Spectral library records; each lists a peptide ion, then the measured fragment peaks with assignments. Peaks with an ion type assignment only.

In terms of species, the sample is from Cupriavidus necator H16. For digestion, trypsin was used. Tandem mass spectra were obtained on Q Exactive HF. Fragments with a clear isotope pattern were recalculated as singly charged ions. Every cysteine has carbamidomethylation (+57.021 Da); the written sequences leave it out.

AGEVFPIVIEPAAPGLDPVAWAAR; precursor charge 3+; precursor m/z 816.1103
102.055 13 E immonium
120.081 7 F immonium
127.087 6 internal PG-CO
129.066 13 b2
141.102 13 internal PA-CO
155.081 44 internal PG
169.098 25 internal PA
175.119 10 y1
183.149 16 internal PI-CO
187.072 5 internal GE
211.144 20 internal PI
229.118 5 internal EV
240.134 18 internal PAA
258.109 21 b3
268.164 18 internal PGL
286.139 11 internal GEV
310.212 36 internal PIV
329.181 6 a4
357.178 12 b4
383.193 61 internal PGLD
423.298 9 internal PIVI
503.270 7 y4
504.252 8 b5
552.337 8 internal PIVIE
574.307 12 y5
576.806 6 y11++
770.430 100 y7
885.453 25 y8
1055.554 21 y10
1152.613 57 b11
1391.733 6 b14
Probability: 0.99

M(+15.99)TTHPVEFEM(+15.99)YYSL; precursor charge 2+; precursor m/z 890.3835
102.055 4 E immonium
110.072 8 H immonium
120.081 10 F immonium
132.102 7 y1
136.076 100 Y immonium
201.123 2 y2-H2O
219.134 11 y2
223.108 6 internal YS-CO
249.090 3 b2
251.103 9 internal YS
259.076 3 internal EM(+15.99)-H2O
259.106 2 internal EF-H2O
277.085 9 internal EM(+15.99)
277.117 3 internal EF
283.111 5 internal M(+15.99)Y-CO
299.138 6 internal YY-CO
311.106 2 internal M(+15.99)Y
326.169 2 internal PVE
327.132 2 internal YY
423.199 2 b4-CH4SO
424.152 6 internal FEM(+15.99)
487.196 5 b4
618.258 2 b10++
683.317 4 b6
749.314 2 internal PVEFEM(+15.99)
812.359 9 b7
959.420 5 b8
1088.470 9 b9
1235.507 12 b10
1398.566 2 b11
Probability: 0.99

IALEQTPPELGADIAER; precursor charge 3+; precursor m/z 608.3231
101.071 12 Q immonium
102.055 22 E immonium
157.133 37 a2
171.114 16 internal LG
175.119 44 y1
185.129 42 b2
195.113 19 internal PP
199.108 14 internal TP
215.140 12 internal LE-CO
227.101 29 internal PE
243.134 16 internal LE
244.092 11 internal GAD
314.171 10 internal ALE
324.156 33 internal PPE
375.200 29 y3
437.243 12 internal PPEL
488.283 34 y4
584.299 18 y11++
603.312 33 y5
656.362 10 b6
674.346 18 y6
731.369 100 y7
844.455 35 y8
1070.543 26 y10
Probability: 0.99

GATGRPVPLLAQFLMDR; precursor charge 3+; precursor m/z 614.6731
101.072 39 a2
120.082 47 F immonium
129.065 17 b2
169.134 22 internal PV-CO
175.120 99 y1
183.150 37 internal PL-CO
197.129 31 internal PV
200.103 39 internal AQ
211.144 50 internal PL
212.103 25 b3-H2O
368.709 16 b8++
421.188 29 y3
443.240 15 b5
534.273 51 y4
611.364 19 a7
639.356 36 b7
681.341 79 y5
792.373 17 y6-NH3
809.393 42 y6
821.497 25 a9
849.492 100 b9
880.436 67 y7
962.573 23 b10
Probability: 0.99